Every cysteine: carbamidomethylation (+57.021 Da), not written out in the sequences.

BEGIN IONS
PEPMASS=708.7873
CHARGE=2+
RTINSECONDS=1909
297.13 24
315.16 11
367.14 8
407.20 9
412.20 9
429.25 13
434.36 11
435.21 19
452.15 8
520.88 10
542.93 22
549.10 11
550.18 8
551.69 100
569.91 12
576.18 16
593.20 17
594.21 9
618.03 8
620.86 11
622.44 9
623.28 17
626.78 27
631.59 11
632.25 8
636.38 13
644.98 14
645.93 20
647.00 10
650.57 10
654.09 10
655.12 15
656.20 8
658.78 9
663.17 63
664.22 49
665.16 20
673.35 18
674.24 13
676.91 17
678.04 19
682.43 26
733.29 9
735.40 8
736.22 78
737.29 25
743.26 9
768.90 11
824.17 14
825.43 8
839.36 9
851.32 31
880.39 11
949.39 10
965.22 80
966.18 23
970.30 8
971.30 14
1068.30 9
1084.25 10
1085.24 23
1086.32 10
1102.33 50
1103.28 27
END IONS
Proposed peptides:
- QWHNDCFNCK[Label:13C(6)15N(2)]	99%
Molecular formula: C53[13C]6H81N17[15N]2O18S2
Theoretical neutral mass: 1415.5590 Da
Mass error: +0.7 ppm
Matched intensity: 51%
Observed mass: 1415.560 Da
Order not fixed by the main ion series: Q1-W2, N8-K10
Fragment matches: 297.13 [b_2-H2O or y_2-H2O]; 315.16 [y_2 or b_2]; 429.25 [y_3]; 452.15 [b_3]; 549.10 [b_4-NH3]; 551.69 [y_8 2+ or b_8 2+]; 576.18 [y_4]; 663.17 [b_5-H2O]; 736.22 [y_5]; 737.29 [y_5 13C]; 824.17 [b_6-NH3]; 851.32 [y_6]; 965.22 [y_7]; 966.18 [y_7 13C]; 970.30 [b_7-H2O]; 971.30 [b_7-NH3]; 1084.25 [b_8-H2O or y_8-H2O]; 1085.24 [b_8-NH3 or y_8-NH3]; 1102.33 [y_8]; 1103.28 [y_8 13C]

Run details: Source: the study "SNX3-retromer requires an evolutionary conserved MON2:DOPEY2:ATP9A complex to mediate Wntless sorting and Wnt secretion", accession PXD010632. The sample was obtained from Homo sapiens. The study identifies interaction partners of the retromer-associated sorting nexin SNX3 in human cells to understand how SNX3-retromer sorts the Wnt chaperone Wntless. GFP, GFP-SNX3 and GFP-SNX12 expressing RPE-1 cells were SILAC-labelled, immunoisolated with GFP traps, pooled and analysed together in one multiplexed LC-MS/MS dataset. Enzymatic digestion was performed using trypsin. Run on LTQ Orbitrap Velos, fragmented with CID. Low-resolution MS/MS; allow 0.5 m/z on fragment masses.